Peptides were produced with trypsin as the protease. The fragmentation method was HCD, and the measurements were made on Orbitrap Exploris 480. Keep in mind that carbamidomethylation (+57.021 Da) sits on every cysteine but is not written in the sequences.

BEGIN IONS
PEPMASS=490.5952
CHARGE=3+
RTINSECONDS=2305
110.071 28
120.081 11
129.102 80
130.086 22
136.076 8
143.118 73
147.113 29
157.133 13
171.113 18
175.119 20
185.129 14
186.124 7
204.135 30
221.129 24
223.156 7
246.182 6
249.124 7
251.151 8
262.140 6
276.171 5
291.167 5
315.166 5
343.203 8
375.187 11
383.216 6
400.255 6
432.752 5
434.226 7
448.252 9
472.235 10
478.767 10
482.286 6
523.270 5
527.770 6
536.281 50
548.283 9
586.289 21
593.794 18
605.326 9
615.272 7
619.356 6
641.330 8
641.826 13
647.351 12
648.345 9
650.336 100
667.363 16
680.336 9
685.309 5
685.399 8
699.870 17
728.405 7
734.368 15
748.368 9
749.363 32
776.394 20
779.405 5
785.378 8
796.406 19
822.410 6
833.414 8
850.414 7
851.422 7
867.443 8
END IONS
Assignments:
* 147.113 = y1 +K
* 246.182 = y2 +V
* 400.255 = y4 +PG
* 685.399 = y6 +ER
* 343.203 = y6(2+)
* 478.767 = y8(2+) +RD
* 536.281 = y9(2+) +D
* 593.794 = y10(2+) +D
* 650.336 = y11(2+) +L
* 699.870 = y12(2+) +V
* 171.113 = b2 +AV
* 785.378 = b7
* 129.102 = y1-H2O
* 130.086 = y1-NH3
* 527.770 = y9-NH3(2+)
* 641.330 = y11-H2O(2+)
* 641.826 = y11-NH3(2+)
* 143.118 = a2
Best hit: AVLDDRDERPGVK
Match probability: 0.99
Formula: C61H104N20O22
Calculated monoisotopic mass: 1468.7634 Da
Precursor mass error: +0.2 ppm
Intensity explained: 49%
Backbone bonds with an ion: 9 of 12
Peptide ends: one end was not made by the enzyme